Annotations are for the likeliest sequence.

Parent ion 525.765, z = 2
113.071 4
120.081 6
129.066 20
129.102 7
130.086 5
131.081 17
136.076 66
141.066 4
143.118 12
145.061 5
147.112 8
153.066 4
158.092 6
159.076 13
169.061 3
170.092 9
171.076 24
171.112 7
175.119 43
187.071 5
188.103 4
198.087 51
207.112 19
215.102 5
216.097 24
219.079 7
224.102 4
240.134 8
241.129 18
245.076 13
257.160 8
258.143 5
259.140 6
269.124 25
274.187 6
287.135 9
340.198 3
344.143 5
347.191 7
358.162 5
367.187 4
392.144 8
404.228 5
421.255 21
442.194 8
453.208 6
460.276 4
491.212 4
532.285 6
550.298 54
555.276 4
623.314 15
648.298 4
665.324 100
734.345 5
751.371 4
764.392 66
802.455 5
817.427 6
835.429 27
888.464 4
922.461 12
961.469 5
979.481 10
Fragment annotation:
  175.12 y_1+ +R
  274.19 y_2+ +V
  421.26 y_3+ +F
  550.30 y_4+ +E
  665.32 y_5+ +D
  764.39 y_6+ +V
  835.43 y_7+ +A
  922.46 y_8+ +S
  979.48 y_9+ +G
  129.07 b_2+ +AG
  216.10 b_3+ +S
  287.14 b_4+ +A
  158.09 y_1-NH3+
  257.16 y_2-NH3+
  404.23 y_3-NH3+
  532.29 y_4-H2O+
  648.30 y_5-NH3+
  817.43 y_7-H2O+
  961.47 y_9-H2O+
  198.09 b_3-H2O+
  269.12 b_4-H2O+
  188.10 a_3+
  259.14 a_4+
  131.08 SA-CO internal
  141.07 SA-H2O internal
  143.12 AV-CO internal
  145.06 GS internal
  159.08 SA internal
  171.11 AV internal
  215.10 VD internal
  240.13 SAV-H2O internal
  245.08 DE internal
  258.14 SAV internal
  344.14 VDE internal
  392.14 DEF internal
  491.21 VDEF internal
  120.08 imm F
Peptide call: AGSAVDEFVR 0.99
Mods: none
Molecular formula: C45H71N13O16
Explained intensity: 71%
Observed mass: 1049.515 Da
Order taken from the database: none

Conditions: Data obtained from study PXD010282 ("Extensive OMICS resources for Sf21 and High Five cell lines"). Organisms in this study: Spodoptera frugiperda and Trichoplusia ni. Conditions of this sample: strain: Sf21; material: cells; extract: tryptic peptides, high pH reversed-phase prefractionated; method: MaxQuant Andromeda peak list, HCD FTMS. Peptides were generated by digestion with trypsin. Fragment m/z values are singly charged equivalents where a charge could be assigned, and as recorded otherwise.